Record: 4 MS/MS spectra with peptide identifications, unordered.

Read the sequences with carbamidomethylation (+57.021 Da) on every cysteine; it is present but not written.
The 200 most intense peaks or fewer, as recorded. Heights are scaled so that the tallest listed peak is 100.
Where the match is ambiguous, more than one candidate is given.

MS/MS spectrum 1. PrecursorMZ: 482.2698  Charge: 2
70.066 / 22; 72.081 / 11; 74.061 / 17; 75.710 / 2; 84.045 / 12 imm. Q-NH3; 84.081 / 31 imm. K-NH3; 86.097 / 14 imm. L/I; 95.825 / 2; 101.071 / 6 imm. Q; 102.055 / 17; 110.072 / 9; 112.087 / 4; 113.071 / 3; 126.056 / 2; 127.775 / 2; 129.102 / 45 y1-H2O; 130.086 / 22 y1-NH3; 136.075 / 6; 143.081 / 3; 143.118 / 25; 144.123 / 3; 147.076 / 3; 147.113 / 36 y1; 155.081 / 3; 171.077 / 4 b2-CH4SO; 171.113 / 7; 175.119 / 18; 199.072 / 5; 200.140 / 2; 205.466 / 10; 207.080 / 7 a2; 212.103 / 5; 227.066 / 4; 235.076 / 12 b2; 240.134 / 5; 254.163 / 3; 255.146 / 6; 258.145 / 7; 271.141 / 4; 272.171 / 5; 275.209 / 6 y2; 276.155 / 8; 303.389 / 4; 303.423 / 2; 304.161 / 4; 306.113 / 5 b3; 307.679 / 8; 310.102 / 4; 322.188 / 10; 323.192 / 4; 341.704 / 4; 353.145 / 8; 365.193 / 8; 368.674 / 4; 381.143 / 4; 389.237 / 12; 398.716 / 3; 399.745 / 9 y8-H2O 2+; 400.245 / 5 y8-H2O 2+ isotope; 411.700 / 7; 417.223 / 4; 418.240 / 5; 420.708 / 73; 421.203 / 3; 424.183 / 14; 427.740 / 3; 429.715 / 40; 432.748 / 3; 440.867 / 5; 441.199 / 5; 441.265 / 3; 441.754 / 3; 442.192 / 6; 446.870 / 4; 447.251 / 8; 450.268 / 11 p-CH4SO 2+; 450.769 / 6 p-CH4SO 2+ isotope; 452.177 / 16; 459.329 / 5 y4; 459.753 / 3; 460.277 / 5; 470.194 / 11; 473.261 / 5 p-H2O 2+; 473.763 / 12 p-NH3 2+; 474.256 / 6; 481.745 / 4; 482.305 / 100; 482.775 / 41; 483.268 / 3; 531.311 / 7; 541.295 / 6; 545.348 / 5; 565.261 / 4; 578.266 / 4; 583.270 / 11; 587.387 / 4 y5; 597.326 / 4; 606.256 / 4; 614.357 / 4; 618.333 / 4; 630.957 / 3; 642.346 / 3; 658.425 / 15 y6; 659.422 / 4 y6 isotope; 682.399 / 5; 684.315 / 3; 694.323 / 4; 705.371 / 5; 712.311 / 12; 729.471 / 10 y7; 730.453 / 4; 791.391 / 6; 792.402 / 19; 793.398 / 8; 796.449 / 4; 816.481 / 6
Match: M[+15.9949]SAAQALKK
Match probability: 99%
Chemical formula: C40H74N12O13S
From protein: Plectin (PLEC, Q15149)
Residues the ladder does not order: M1-S2, A6-L7

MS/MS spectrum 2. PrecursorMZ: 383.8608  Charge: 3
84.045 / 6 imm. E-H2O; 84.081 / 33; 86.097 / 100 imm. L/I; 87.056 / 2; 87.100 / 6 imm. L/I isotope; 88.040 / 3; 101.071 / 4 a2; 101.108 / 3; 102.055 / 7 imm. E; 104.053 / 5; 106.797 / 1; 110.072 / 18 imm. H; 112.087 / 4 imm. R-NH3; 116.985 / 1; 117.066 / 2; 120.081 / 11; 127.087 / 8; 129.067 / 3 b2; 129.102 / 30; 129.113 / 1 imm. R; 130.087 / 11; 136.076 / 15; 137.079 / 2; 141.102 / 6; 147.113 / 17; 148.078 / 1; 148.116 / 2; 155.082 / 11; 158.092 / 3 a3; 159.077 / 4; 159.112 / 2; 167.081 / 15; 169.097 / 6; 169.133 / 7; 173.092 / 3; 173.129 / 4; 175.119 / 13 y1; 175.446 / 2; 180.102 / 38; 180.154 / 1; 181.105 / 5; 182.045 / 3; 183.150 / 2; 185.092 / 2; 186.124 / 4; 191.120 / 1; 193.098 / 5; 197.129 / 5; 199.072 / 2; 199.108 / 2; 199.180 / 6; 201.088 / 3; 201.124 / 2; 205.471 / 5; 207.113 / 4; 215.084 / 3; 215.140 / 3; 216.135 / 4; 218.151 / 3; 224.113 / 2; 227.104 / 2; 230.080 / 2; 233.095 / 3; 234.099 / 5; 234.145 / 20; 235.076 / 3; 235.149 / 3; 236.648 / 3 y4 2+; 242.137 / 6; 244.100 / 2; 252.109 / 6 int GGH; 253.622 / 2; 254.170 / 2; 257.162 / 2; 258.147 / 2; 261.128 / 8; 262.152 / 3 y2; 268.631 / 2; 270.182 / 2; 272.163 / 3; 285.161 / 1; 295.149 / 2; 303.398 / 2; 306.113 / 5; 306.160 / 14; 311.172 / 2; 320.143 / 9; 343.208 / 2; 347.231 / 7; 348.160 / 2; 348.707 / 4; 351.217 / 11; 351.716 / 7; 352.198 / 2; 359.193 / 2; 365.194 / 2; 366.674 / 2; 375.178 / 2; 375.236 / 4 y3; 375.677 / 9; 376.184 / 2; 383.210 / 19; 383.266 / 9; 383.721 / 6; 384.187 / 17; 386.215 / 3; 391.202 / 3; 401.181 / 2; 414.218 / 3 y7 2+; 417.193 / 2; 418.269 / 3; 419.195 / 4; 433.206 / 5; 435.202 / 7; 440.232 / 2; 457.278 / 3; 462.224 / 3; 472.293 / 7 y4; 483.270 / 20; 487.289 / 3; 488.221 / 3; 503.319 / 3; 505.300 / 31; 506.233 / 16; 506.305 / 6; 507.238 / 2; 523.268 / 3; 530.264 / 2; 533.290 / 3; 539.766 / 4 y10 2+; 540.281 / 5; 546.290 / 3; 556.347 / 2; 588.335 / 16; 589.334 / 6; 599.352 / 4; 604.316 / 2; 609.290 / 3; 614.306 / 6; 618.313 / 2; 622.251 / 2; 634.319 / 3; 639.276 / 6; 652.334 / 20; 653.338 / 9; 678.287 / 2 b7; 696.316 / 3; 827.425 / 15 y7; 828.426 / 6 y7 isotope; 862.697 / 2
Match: AGGHPEEPLSR
Match probability: 99%
Chemical formula: C48H76N16O17
From protein: Calcineurin-binding protein cabin-1 (CABIN1, Q9Y6J0)
Residues the ladder does not order: G3-H4, P5-E7

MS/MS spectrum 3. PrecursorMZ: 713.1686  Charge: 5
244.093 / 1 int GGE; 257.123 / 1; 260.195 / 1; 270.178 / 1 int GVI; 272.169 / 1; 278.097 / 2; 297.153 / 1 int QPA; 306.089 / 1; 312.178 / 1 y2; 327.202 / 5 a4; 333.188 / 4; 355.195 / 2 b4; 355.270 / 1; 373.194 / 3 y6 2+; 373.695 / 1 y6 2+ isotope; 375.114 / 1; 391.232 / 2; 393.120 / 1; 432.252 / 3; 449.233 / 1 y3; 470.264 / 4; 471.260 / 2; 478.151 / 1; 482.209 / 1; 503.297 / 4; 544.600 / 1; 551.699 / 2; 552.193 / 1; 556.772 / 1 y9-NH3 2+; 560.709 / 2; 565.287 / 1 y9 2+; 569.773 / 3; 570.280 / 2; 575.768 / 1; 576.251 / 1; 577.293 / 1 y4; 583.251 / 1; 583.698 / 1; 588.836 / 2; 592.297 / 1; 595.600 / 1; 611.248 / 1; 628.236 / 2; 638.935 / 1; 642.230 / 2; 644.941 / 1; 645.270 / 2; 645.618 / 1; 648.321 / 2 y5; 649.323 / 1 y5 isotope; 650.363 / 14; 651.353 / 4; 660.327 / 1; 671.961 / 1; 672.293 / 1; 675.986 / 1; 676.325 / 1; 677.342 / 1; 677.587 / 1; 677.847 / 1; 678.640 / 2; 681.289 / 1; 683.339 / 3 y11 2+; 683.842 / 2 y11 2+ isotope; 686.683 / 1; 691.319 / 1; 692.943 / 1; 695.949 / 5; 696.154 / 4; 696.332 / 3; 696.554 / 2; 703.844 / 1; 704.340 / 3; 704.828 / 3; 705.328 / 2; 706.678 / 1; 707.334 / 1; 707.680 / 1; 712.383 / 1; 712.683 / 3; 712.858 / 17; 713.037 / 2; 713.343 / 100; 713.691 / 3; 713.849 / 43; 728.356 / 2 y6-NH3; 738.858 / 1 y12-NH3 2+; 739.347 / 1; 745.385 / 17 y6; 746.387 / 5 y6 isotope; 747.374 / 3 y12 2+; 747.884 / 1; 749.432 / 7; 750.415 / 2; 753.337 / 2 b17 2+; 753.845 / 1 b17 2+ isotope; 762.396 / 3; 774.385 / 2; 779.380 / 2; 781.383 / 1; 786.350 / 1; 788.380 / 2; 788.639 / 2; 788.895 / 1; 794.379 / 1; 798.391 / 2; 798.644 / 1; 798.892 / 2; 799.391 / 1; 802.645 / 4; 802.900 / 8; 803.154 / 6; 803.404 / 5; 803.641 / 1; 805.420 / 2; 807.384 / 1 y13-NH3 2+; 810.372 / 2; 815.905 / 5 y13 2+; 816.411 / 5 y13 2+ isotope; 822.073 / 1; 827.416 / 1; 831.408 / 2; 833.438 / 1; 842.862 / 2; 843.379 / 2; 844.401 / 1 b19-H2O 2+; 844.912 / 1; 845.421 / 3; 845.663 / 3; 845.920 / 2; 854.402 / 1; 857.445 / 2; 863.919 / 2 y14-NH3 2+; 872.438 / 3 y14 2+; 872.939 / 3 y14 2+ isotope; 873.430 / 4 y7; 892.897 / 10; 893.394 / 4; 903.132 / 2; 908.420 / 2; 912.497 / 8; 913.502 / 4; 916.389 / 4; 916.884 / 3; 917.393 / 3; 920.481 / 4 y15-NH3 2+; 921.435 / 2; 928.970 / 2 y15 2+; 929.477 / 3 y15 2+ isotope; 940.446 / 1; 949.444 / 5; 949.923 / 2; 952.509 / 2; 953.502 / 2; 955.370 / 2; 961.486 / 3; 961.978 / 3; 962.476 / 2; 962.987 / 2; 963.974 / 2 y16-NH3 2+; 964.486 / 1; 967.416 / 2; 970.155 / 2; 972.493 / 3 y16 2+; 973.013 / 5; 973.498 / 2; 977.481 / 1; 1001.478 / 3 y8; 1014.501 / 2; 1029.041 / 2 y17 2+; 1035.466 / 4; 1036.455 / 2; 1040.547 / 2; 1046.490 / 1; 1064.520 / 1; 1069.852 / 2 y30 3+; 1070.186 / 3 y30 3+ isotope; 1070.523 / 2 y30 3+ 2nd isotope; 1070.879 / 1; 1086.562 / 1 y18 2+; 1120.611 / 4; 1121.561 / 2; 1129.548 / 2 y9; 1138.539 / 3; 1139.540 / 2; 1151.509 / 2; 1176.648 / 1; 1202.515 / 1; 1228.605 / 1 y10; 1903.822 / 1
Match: SPGLGGGEGGSHGVIQDLSILHQHVQQQPAQHHR
Match probability: 90%
Chemical formula: C151H237N53O48
From protein: Zinc finger protein 281 (ZNF281, Q9Y2X9)
Residues the ladder does not order: S1-L4, G5-Q16, H33-R34

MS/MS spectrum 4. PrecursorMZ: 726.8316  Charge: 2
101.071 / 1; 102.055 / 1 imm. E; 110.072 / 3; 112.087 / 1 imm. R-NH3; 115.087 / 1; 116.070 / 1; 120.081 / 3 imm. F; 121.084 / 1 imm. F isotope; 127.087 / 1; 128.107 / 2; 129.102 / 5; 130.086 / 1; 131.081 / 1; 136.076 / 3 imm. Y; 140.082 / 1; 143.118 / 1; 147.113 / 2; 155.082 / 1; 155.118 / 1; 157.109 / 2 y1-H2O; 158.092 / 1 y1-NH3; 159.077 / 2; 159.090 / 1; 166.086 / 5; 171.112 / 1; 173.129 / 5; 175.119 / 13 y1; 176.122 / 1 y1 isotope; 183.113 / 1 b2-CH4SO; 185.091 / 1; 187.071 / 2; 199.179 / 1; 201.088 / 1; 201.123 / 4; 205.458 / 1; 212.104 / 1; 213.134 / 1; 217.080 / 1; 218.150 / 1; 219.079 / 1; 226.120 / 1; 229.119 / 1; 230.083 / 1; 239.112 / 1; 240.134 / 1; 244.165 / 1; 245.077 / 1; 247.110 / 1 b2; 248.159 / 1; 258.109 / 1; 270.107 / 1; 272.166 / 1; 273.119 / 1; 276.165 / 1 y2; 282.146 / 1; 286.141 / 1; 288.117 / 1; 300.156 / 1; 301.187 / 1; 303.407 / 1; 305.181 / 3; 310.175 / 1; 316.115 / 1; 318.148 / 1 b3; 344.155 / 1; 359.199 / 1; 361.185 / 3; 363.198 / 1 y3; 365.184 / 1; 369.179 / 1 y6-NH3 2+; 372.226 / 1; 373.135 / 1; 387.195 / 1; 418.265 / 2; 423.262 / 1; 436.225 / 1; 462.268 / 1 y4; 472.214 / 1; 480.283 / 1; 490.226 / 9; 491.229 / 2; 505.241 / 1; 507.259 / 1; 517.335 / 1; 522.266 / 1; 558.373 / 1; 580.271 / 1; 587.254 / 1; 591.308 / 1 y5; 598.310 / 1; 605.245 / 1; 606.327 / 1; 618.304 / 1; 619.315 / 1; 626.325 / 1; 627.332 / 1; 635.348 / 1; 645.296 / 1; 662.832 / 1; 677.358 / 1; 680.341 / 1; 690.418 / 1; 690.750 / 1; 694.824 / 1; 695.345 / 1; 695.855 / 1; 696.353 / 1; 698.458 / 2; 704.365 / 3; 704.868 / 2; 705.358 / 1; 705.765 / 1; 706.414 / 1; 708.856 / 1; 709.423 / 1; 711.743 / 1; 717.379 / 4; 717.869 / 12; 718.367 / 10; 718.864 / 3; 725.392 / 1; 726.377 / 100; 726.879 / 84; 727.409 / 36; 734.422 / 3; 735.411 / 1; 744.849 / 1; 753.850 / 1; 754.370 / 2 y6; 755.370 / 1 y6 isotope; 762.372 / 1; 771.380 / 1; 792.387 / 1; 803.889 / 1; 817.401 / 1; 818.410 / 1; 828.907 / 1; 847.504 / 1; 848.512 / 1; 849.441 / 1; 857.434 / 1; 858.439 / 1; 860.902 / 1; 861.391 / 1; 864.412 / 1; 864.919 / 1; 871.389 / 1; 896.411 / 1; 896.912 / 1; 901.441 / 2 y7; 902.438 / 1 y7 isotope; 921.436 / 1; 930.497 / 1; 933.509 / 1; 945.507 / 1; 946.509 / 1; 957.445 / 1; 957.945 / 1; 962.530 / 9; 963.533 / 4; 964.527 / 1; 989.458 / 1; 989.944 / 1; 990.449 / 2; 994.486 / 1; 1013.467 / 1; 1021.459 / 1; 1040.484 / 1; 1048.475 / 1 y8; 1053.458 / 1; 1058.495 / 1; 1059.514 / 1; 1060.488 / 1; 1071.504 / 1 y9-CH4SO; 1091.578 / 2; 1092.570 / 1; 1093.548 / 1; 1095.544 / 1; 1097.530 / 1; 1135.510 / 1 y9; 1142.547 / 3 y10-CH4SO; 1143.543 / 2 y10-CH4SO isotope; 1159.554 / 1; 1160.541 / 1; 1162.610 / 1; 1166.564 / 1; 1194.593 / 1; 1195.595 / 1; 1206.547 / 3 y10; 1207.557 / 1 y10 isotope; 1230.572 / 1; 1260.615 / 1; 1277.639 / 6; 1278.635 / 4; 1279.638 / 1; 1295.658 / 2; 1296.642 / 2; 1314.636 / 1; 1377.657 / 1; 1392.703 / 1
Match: VM[+15.9949]ASM[+15.9949]FYEVSTR
Match probability: 99%
Chemical formula: C62H97N15O21S2
From protein: Multifunctional protein CAD (CAD, P27708)
Residues the ladder does not order: V1-M2

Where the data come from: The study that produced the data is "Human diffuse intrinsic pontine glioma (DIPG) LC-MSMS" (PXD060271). The sample under study is from Homo sapiens. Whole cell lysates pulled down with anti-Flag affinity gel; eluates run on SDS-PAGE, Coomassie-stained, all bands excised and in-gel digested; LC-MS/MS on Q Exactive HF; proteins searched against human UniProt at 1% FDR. The sample: material: cells; extract: anti-Flag immunoprecipitation. Digestion was done with trypsin. Spectra were acquired by HCD fragmentation; the instrument was Q Exactive HF.